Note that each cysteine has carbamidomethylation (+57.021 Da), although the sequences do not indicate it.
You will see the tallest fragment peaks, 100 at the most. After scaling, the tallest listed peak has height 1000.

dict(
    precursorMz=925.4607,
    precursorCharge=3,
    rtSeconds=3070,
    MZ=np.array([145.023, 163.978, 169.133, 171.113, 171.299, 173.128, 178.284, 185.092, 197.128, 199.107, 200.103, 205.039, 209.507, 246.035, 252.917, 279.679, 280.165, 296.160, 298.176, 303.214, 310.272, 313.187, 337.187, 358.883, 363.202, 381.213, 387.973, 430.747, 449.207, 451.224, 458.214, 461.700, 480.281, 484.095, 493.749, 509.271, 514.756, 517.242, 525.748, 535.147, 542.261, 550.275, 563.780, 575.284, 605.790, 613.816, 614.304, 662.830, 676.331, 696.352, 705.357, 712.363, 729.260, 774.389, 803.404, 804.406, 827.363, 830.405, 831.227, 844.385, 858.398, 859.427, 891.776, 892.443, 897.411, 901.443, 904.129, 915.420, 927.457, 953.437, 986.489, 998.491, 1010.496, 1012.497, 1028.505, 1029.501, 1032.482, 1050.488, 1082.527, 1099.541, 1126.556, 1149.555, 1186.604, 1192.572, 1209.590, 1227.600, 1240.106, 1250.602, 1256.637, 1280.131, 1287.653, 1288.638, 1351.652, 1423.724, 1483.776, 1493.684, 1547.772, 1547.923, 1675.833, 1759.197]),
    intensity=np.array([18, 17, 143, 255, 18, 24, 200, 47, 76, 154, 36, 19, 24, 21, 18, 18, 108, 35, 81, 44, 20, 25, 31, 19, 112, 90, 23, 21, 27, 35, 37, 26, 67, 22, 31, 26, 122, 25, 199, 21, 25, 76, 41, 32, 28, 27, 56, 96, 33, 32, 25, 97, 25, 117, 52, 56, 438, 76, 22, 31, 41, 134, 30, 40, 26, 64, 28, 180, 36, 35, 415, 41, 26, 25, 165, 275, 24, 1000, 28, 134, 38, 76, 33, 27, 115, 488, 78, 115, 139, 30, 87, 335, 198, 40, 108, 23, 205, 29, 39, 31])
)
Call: TPPPSYNSALAQPVTTVPSM(ox)GETERK
Confidence: 90%
Not ruled out: PTPPSYNSALAQPVTTVPSM(ox)GETERK (10%)
The peaks leave doubt about the order of one residue pair.
Modifications: oxidation on M20
Elemental formula: C119H192N32O42S
Calculated mass: 2773.3593 Da
Taxon: Homo sapiens
Order taken from the database: P4-S8, P13-V14, S19-E24, R25-K26
Peak identities for the leading candidate:
y2+ +RK	303.214
y8+	953.437
y9+ +P	1050.488
y9++	525.748
y10+ +V	1149.555
y10++	575.284
y11+ +T	1250.602
y12+ +T	1351.652
y12++	676.331
y14+ +PV	1547.772
y14++	774.389
y15+ +Q	1675.833
y23++	1240.106
y24++ +P	1288.638
y24+++	859.427
y25+++ +P	891.776
b2+ +TP	199.107
b3+ +P	296.160
b8+	844.385
b9+ +A	915.420
b10+ +L	1028.505
b11+ +A	1099.541
b12+ +Q	1227.600
b14+ +PV	1423.724
y9-CH4SO+	986.489
y9-H2O+	1032.482
y9-CH4SO++	493.749
y11-CH4SO+	1186.604
y12-CH4SO+	1287.653
y14-CH4SO+	1483.776
y24-CH4SO++	1256.637
y24-NH3++	1280.131
b8-NH3+	827.363
b9-H2O+	897.411
b10-H2O+	1010.496
b12-H2O+	1209.590
a2+	171.113
precursor-CH4SO+++	904.129
internal PV-CO	169.133
internal PS	185.092
internal PV	197.128
internal AQ	200.103
internal PVT-H2O	280.165
internal PVT	298.176
internal LAQ	313.187
internal PPPSY	542.261

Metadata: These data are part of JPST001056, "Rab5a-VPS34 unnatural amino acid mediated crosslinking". Species: Homo sapiens. Sample conditions: material: SDS-PAGE gel band of crosslinked product (~126 kDa); treatment: crosslinking with Rab5a(Q79L)-GTP carrying BrCO6K at position 84; crosslinking partner: VPS34 complex II. Digestion protease: trypsin. Analysis was carried out on Orbitrap Fusion Lumos.